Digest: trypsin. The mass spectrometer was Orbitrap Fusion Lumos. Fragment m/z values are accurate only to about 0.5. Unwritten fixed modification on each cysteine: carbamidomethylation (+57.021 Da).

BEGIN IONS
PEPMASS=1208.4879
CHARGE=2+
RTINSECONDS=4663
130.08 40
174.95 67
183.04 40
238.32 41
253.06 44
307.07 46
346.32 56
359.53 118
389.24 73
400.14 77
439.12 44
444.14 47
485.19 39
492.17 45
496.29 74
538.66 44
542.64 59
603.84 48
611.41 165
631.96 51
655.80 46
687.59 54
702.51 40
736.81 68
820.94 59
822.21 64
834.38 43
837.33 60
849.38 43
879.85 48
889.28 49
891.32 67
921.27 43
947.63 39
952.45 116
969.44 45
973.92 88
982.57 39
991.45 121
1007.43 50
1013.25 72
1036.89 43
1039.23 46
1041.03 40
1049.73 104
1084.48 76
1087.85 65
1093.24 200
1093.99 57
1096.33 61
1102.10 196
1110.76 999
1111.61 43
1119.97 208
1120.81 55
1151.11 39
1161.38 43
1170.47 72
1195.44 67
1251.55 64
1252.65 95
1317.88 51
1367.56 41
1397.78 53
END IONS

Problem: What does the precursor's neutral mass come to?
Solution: The neutral mass is 2414.961 Da, from (m/z − 1.00728) × 2.

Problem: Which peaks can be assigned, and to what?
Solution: 174.95 [y(1) +R] | 359.53 [y(3) +IA] | 611.41 [y(5) +HD] | 969.44 [y(8) +NED] | 1084.48 [y(9) +D] | 400.14 [b(3) +NRE] | 921.27 [b(8)] | 1195.44 [y(10)-H2O] | 253.06 [b(2)-H2O] | 496.29 [b(4)-NH3] | 1036.89 [b(18)-H3PO4²⁺] | 485.19 [a(4)] | 952.45 [y(8)-NH3 or y(16)²⁺]

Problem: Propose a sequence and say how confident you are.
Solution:
1) NRELAAVS(+79.97)S(+79.97)DEDNEDHDIAR, probability 99%

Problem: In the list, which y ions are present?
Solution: y1, y3, y5, y8 and y9.

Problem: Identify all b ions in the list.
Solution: b3 and b8.

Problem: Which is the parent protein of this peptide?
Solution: U3 small nucleolar RNA-associated protein 14 (UTP14, Q04500), residues 416 to 435.

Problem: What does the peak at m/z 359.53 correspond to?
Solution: m/z 359.53 = y(3); the last 3 residues (IAR), charge 1+.